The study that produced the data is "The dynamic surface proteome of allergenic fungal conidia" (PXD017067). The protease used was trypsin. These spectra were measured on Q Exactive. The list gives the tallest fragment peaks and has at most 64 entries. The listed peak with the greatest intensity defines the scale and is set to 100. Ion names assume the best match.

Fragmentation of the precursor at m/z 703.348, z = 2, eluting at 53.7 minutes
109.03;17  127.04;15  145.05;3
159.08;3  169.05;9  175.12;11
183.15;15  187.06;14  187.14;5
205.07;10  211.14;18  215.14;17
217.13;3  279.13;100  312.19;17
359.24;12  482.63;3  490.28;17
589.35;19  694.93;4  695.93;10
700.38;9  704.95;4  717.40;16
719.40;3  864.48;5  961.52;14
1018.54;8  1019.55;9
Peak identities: b2 = 159.08 | y1 = 175.12 | y3 = 359.24 | y4 = 490.28 | y5 = 589.35 | y6-NH3 = 700.38 | y6 = 717.40 | y7 = 864.48 | y8 = 961.52 | y9 = 1018.54 | y9+i = 1019.55
Candidate sequences:
1. ASDNGPFQVMALR (confidence 99%)
PTMs: none
Share of listed intensity explained: 31%
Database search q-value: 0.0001
Protein match: IgE-binding protein (AFUA_6G00430, Q4W8Z7)
Residues: 24-36
Order taken from the database: A1-S2, D3-N4, A11-L12